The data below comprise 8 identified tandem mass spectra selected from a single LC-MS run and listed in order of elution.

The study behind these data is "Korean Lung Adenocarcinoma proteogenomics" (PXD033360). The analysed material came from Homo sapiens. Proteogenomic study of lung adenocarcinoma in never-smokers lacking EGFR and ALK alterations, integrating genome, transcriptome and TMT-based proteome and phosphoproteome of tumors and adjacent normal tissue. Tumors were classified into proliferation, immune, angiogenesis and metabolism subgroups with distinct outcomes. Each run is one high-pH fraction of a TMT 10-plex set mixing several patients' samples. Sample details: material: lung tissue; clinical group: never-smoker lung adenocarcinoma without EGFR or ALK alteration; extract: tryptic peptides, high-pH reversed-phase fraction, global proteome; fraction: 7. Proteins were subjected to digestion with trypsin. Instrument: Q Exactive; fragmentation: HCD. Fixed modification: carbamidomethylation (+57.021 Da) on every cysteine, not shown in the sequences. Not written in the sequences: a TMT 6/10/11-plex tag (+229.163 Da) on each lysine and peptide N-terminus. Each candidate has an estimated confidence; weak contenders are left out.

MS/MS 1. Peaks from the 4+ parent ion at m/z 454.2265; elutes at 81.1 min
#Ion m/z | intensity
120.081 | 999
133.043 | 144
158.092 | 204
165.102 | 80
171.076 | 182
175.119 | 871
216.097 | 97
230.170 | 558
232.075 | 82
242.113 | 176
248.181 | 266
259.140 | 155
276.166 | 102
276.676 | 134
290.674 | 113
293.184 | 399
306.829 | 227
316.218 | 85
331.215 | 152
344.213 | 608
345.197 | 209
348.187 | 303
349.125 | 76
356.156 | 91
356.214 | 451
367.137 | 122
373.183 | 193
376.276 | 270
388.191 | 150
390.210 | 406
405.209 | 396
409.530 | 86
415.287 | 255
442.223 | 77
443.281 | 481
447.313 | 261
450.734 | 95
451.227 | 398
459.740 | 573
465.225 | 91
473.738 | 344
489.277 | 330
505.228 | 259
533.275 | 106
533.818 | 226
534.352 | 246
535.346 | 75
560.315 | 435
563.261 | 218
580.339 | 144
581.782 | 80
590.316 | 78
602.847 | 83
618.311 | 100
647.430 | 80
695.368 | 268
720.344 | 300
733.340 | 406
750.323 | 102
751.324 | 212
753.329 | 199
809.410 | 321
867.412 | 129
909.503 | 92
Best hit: NVHDNHFCAVNTR via the M+1 peak (firm)
Ion assignments: 120.081 = imm F, 133.043 = imm C(cam), 158.092 = y1-NH3, 175.119 = y1, 216.097 = int(NT), 230.170 = tag ion, 232.075 = int(CA), 259.140 = y2-NH3, 276.166 = y2, 290.674 = b3^2, 316.218 = a1, 344.213 = b1, 348.187 = b4^2, 367.137 = int(HDN), 373.183 = y3-NH3, 390.210 = y3, 405.209 = b5^2, 415.287 = a2, 443.281 = b2, 465.225 = b6-NH3^2, 473.738 = b6^2, 489.277 = y4, 560.315 = y5, 580.339 = b3, 695.368 = b4, 720.344 = y6, 809.410 = b5, 867.412 = y7

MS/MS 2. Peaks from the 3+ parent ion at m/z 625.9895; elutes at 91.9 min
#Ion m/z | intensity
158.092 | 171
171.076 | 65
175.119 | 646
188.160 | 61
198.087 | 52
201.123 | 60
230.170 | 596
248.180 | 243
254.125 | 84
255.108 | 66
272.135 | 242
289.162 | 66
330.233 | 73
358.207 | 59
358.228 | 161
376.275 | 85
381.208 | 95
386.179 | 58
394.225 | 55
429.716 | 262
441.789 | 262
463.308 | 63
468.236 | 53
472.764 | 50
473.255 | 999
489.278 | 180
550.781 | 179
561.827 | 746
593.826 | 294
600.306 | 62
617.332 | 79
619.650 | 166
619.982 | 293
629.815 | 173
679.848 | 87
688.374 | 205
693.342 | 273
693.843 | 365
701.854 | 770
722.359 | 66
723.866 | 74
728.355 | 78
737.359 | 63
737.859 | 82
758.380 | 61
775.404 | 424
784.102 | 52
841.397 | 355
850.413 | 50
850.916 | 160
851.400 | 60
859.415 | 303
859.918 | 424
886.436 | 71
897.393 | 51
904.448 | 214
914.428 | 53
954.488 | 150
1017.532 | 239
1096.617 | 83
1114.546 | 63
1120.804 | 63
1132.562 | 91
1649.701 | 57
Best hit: QDNRDLESAQSLNR via the M+1 peak (firm)
Ion assignments: 158.092 = y1-NH3, 175.119 = y1, 201.123 = int(SL), 230.170 = tag ion, 272.135 = y2-NH3, 289.162 = y2, 330.233 = a1, 358.228 = b1, 386.179 = int(DNR), 429.716 = b5^2, 468.236 = y12^3, 473.255 = b2, 489.278 = y4, 550.781 = b7^2, 600.306 = y5-NH3, 617.332 = y5, 619.650 = precursor-H2O^3, 619.982 = precursor-NH3^3, 629.815 = b9^2, 688.374 = y6, 693.342 = y12-NH3^2, 693.843 = b10^2, 701.854 = y12^2, 728.355 = b11-H2O^2, 737.359 = b11^2, 737.859 = b11^2+i, 758.380 = y7-NH3, 775.404 = y7, 841.397 = b5-NH3, 850.916 = b13^2, 886.436 = y8-H2O, 904.448 = y8, 954.488 = b6-NH3, 1017.532 = y9, 1114.546 = y10-H2O, 1132.562 = y10

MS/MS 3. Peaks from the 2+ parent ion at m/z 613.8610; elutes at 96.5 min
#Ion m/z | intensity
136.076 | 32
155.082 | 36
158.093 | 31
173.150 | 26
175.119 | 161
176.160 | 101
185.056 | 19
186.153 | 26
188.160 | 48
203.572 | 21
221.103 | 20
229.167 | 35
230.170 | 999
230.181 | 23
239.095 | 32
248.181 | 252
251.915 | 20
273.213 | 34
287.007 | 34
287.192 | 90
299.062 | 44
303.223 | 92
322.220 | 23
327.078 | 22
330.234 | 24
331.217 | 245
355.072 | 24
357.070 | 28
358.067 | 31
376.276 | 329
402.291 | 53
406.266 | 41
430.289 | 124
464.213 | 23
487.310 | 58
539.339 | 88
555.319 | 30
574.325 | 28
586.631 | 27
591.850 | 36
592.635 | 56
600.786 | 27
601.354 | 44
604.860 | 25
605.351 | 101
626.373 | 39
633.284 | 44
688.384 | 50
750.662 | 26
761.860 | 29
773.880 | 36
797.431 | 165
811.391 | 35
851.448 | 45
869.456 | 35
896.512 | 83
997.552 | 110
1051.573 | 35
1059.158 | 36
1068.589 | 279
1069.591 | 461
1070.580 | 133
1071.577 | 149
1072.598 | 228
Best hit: TVGNSYK (firm)
Ion assignments: 136.076 = imm Y, 230.170 = tag ion, 303.223 = a1, 331.217 = b1, 376.276 = y1, 402.291 = a2, 430.289 = b2, 487.310 = b3, 539.339 = y2, 601.354 = b4, 604.860 = precursor-H2O^2, 605.351 = precursor-NH3^2, 626.373 = y3, 688.384 = b5, 797.431 = y5, 851.448 = b6, 896.512 = y6

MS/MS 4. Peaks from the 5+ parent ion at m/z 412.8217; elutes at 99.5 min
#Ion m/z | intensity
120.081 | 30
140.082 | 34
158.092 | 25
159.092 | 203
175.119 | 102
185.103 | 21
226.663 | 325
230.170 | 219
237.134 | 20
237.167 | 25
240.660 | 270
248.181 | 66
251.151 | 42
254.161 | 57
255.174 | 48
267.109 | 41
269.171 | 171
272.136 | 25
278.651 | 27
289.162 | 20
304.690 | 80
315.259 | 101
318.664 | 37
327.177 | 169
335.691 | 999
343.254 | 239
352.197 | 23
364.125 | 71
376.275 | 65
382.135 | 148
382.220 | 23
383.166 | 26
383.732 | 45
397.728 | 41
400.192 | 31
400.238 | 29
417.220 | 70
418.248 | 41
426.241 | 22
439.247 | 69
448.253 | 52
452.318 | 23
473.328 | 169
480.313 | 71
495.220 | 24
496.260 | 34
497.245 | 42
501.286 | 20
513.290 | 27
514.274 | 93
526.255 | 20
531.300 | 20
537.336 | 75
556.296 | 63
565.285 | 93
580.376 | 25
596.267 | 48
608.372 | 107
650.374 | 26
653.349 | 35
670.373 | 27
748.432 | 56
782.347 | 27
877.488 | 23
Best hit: LHGAWTLHEDPRQNR via the M+1 peak (firm)
Ion assignments: 158.092 = y1-NH3, 159.092 = imm W, 175.119 = y1, 230.170 = tag ion, 240.660 = b2^2, 251.151 = int(LH), 254.161 = int(PR), 267.109 = int(HE), 269.171 = b3^2, 272.136 = y2-NH3, 278.651 = y4-NH3^2, 289.162 = y2, 304.690 = b4^2, 315.259 = a1, 327.177 = y5-NH3^2, 335.691 = y5^2, 343.254 = b1, 352.197 = int(TLH), 364.125 = int(HED-H2O), 382.135 = int(HED), 382.220 = int(PRQ), 397.728 = b5^2, 400.192 = y3-NH3, 417.220 = y3, 439.247 = b6-H2O^2, 448.253 = b6^2, 452.318 = a2, 480.313 = b2, 495.220 = int(LHED), 496.260 = b11^3, 497.245 = int(DPRQ), 526.255 = y8^2, 537.336 = b3, 556.296 = y4-NH3, 580.376 = a4, 608.372 = b4, 653.349 = y5-NH3, 670.373 = y5, 877.488 = b6-H2O

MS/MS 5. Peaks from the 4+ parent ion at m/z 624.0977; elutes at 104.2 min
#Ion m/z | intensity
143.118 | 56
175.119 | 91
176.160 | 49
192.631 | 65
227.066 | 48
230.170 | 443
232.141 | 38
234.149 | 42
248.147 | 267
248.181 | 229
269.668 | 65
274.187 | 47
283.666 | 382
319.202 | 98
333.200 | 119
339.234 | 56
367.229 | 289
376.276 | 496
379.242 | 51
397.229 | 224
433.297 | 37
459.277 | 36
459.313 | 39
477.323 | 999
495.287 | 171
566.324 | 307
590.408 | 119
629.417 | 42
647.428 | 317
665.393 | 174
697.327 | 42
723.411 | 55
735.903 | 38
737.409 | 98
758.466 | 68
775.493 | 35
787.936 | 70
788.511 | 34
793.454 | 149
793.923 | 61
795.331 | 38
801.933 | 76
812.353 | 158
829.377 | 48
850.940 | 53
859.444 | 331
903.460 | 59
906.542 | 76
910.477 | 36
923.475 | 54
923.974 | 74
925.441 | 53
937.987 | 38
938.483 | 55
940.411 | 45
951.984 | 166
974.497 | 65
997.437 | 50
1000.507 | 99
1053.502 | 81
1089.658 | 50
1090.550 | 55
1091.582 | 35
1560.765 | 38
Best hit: HQAVQLPREGQEDQGLTK via the M+1 peak (firm)
Ion assignments: 230.170 = tag ion, 248.147 = b2^2, 283.666 = b3^2, 333.200 = b4^2, 339.234 = a1, 367.229 = b1, 376.276 = y1, 379.242 = y5-H2O^2, 397.229 = b5^2, 459.313 = y2-H2O, 477.323 = y2, 495.287 = b2, 566.324 = b3, 590.408 = y3, 629.417 = y4-H2O, 647.428 = y4, 665.393 = b4, 697.327 = int(PREGQE), 737.409 = b11^2, 758.466 = y5-NH3, 775.493 = y5, 793.454 = b5, 793.923 = y12^2, 801.933 = b12^2, 859.444 = b13^2, 906.542 = b6, 923.475 = b14^2, 923.974 = b14^2+i, 951.984 = b15^2

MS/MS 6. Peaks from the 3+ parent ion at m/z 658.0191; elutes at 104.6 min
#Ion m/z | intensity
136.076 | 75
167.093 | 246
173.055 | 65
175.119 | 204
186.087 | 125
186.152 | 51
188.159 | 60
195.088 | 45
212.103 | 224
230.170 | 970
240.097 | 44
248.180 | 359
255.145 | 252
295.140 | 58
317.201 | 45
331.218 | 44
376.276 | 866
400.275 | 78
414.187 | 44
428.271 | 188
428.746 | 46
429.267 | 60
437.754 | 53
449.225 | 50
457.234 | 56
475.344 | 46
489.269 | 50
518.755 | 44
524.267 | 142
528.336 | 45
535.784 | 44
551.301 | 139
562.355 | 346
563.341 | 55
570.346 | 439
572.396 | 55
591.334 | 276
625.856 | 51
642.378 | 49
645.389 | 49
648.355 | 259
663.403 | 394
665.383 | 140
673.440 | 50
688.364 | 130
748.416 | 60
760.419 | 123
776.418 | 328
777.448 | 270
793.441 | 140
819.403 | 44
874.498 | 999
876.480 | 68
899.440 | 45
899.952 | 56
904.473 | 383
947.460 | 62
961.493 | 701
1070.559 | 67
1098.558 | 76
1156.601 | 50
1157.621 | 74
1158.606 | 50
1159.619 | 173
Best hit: PTYGQQGHPNTWK (firm)
Ion assignments: 136.076 = imm Y, 167.093 = int(GH-CO), 186.087 = int(GQ), 195.088 = int(GH), 212.103 = int(PN), 230.170 = tag ion, 376.276 = y1, 400.275 = a2, 428.271 = b2, 428.746 = y5-H2O^2, 437.754 = y5^2, 562.355 = y2, 563.341 = a3, 591.334 = b3, 645.389 = y3-H2O, 648.355 = b4, 663.403 = y3, 748.416 = a5, 760.419 = y4-NH3, 776.418 = b5, 777.448 = y4, 874.498 = y5, 876.480 = a6, 904.473 = b6, 961.493 = b7, 1070.559 = a8, 1098.558 = b8

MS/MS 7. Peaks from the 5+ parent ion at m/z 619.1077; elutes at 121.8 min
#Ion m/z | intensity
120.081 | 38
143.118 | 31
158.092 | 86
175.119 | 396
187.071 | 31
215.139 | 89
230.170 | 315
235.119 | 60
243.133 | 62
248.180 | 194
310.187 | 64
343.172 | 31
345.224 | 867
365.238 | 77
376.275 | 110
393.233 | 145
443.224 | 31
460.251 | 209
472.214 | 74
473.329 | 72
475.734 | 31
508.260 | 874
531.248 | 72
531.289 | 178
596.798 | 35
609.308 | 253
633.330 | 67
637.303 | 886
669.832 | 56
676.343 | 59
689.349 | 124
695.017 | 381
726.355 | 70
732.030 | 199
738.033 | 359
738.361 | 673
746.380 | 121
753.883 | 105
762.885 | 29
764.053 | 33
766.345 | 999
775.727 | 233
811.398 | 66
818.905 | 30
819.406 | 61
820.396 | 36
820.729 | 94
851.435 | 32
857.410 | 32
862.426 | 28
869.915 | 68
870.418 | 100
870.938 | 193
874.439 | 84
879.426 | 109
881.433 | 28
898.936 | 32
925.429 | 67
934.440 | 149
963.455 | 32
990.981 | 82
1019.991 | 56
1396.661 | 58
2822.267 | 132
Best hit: YDEELEGERPHSFRLEQGGTADGLR via the M+1 peak (firm)
Ion assignments: 120.081 = imm F, 158.092 = y1-NH3, 175.119 = y1, 187.071 = int(EG), 215.139 = int(EL-CO), 230.170 = tag ion, 235.119 = int(PH), 243.133 = int(EL), 343.172 = int(GER), 345.224 = y3, 365.238 = a1, 393.233 = b1, 443.224 = y4-NH3, 460.251 = y4, 472.214 = int(EGER), 508.260 = b2, 531.289 = y5, 609.308 = a3, 637.303 = b3, 695.017 = y19^3, 738.033 = y20^3, 738.361 = y20^3+i, 746.380 = y8, 753.883 = y14^2, 766.345 = b4, 775.727 = y21^3, 820.396 = b19^3, 820.729 = b19^3+i, 851.435 = a5, 857.410 = y9-NH3, 862.426 = y16-NH3^2, 870.938 = y16^2, 874.439 = y9, 879.426 = b5

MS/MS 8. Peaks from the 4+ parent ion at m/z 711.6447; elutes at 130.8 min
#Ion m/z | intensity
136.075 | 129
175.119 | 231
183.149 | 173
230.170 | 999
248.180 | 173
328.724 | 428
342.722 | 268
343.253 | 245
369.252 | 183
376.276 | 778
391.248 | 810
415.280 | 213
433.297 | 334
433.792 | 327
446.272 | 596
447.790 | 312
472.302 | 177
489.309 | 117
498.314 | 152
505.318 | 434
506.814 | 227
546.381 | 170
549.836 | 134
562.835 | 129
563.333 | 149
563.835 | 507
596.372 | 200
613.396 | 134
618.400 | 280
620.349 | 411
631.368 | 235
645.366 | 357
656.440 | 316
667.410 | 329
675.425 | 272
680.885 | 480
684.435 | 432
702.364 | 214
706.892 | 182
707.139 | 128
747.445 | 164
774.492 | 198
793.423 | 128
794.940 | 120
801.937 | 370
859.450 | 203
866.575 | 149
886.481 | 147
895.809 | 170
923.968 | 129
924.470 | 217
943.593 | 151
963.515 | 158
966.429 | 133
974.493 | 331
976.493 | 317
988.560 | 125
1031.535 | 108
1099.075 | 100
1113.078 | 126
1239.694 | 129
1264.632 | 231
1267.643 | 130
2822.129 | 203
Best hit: RGLGAPLTEDQQNRLSEEIEK via the M+2 peak (firm)
Ion assignments: 230.170 = tag ion, 342.722 = b5^2, 376.276 = y1, 391.248 = b6^2, 447.790 = b7^2, 489.309 = b8-H2O^2, 498.314 = b8^2, 505.318 = y2, 562.835 = b9^2, 563.333 = b9^2+i, 563.835 = b9^2+2i, 596.372 = b4-NH3, 613.396 = b4, 618.400 = y3, 620.349 = b10^2, 656.440 = a5, 667.410 = b5-NH3, 684.435 = b5, 706.892 = precursor-NH3^4, 707.139 = precursor-NH3^4+i, 747.445 = y4, 793.423 = y11-NH3^2, 801.937 = y11^2, 859.450 = y12^2, 923.968 = y13^2, 924.470 = y13^2+i, 963.515 = y6, 974.493 = y14^2, 1239.694 = b10